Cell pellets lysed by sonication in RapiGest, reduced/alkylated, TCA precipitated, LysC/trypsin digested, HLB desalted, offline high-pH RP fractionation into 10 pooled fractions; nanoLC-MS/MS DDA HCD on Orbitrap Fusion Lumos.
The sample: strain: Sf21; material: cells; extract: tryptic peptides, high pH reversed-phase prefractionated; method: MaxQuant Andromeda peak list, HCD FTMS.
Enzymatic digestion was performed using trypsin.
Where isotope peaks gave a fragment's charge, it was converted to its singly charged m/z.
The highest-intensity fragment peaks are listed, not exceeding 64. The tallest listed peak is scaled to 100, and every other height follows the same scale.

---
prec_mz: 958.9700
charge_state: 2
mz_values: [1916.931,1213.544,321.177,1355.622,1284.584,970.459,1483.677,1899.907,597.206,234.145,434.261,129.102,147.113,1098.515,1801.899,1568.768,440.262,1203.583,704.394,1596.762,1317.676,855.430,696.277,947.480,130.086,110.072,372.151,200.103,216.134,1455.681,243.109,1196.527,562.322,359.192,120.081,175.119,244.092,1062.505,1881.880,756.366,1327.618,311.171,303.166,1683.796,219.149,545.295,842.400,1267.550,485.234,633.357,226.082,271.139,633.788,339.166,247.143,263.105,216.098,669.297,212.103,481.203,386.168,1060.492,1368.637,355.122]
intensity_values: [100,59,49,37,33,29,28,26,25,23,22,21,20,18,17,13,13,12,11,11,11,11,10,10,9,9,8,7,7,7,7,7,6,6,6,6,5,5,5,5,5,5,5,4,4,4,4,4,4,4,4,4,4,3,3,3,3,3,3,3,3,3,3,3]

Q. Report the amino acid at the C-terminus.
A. Lysine [K].

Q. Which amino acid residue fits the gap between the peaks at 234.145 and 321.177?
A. The gap is 87.032, which matches serine (S), residue mass 87.032.

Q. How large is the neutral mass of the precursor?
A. It is 1915.925 Da, since (m/z − 1.00728) × 2 gives that value.

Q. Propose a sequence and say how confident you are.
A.
#1 N(deam)GAQIDRVDGADAAQISSK - almost certain

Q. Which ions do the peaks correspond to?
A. 129.102 -> y1-H2O | 130.086 -> y1-NH3 | 147.113 -> y1 | 200.103 -> AQ internal | 216.098 -> a3 | 216.134 -> y2-H2O | 226.082 -> b3-H2O | 234.145 -> y2 | 244.092 -> b3 | 271.139 -> AAQ internal | 303.166 -> y3-H2O | 321.177 -> y3 | 355.122 -> b4-NH3 | 372.151 -> b4 | 386.168 -> DAAQ internal | 434.261 -> y4 | 485.234 -> b5 | 545.295 -> y5-NH3 | 562.322 -> y5 | 633.357 -> y6 | 633.788 -> b13-H2O++ | 704.394 -> y7 | 756.366 -> b7 | 842.400 -> b17++ | 855.430 -> b8 | 947.480 -> y10 | 970.459 -> b9 | 1062.505 -> y11 | 1098.515 -> b11 | 1196.527 -> b12-NH3 | 1213.544 -> b12 | 1267.550 -> b13-NH3 | 1284.584 -> b13 | 1317.676 -> y13 | 1327.618 -> a14 | 1355.622 -> b14 | 1455.681 -> a15 | 1483.677 -> b15 | 1568.768 -> a16 | 1596.762 -> b16 | 1683.796 -> b17 | 1801.899 -> y18 | 1916.931 -> parent

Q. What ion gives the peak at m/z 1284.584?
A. Peak m/z 1284.584 -> b13: the first 13 residues (NGAQIDRVDGADA), charge 1+.